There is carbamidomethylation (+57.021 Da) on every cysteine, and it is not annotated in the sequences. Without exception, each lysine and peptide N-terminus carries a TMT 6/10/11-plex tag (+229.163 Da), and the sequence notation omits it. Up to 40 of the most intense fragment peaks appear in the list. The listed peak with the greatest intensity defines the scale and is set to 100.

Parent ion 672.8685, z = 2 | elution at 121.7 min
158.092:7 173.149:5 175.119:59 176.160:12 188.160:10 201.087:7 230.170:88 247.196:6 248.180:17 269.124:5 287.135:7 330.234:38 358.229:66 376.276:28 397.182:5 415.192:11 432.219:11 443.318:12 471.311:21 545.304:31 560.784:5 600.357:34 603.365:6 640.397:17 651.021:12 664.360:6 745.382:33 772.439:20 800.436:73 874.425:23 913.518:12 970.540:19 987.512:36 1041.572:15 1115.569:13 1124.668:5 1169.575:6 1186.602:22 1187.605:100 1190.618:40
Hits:
1. QLEAELGAER	high, 99%
Chemical formula: C54[13C]4H98N15[15N]O20
Monoisotopic mass: 1343.7248 Da
Error: -1.7 ppm
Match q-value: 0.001
Source protein: Sepiapterin reductase (SPR, P35270)
Organism: Homo sapiens
Stretches of unproven order: A4-E5
Matched peaks:
158.092: y1-NH3
175.119: y1
201.087: internal-EA
230.170: whole tag
287.135: y2-NH3
330.234: a1
358.229: b1
415.192: y4-NH3
432.219: y4
443.318: a2
471.311: b2
545.304: y5
600.357: b3
664.360: parent-NH3 2+
745.382: y7
772.439: a5
800.436: b5
874.425: y8
913.518: b6
970.540: b7
987.512: y9
1041.572: b8

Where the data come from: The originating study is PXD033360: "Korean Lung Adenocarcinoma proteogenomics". The sample was obtained from Homo sapiens. Sample conditions: material: lung tissue; clinical group: never-smoker lung adenocarcinoma without EGFR or ALK alteration; extract: tryptic peptides, high-pH reversed-phase fraction, global proteome; fraction: 15. The peptides result from digestion with trypsin. Instrument used: Q Exactive. Fragmentation used: HCD.